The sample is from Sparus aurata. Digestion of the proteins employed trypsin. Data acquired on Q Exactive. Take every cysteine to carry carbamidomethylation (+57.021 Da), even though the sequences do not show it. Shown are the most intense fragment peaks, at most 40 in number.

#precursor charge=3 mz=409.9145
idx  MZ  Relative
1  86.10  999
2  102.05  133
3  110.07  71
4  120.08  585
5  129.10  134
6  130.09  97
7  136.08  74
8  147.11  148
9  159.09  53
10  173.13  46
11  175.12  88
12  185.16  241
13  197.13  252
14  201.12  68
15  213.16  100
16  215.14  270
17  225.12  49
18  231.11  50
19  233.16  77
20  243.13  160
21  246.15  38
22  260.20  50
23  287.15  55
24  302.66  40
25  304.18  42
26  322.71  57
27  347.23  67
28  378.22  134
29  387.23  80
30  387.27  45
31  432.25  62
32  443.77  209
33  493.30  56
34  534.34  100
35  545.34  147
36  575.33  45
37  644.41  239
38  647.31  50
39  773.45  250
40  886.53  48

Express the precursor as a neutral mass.
With 1.00728 as the proton mass, (m/z − 1.00728) × 3 = 1226.722 Da.

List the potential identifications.
ELVLEVIREK, near certain, 99%

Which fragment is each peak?
y1 = 147.11, y3 = 432.25, y4 = 545.34, y5 = 644.41, y5^2 = 322.71, y6 = 773.45, y6^2 = 387.23, y7 = 886.53, y7^2 = 443.77, y8^2 = 493.30, b2 = 243.13, y1-H2O = 129.10, y1-NH3 = 130.09, y6-H2O^2 = 378.22, b2-H2O = 225.12, a1 = 102.05, a2 = 215.14, int(LV-CO) = 185.16, int(LV) = 213.16, immonium L/I = 86.10

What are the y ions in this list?
y1, y3, y4, y5, y6, y7 and y8.

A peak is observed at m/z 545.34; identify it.
m/z 545.34 is identified as y4, representing the last 4 residues (IREK), charge 1+.

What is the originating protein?
Far upstream element-binding protein 3-like (LOC115581238, A0A671TP45), residues 230 to 239.

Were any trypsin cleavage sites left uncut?
Yes: after R8 (1 in all).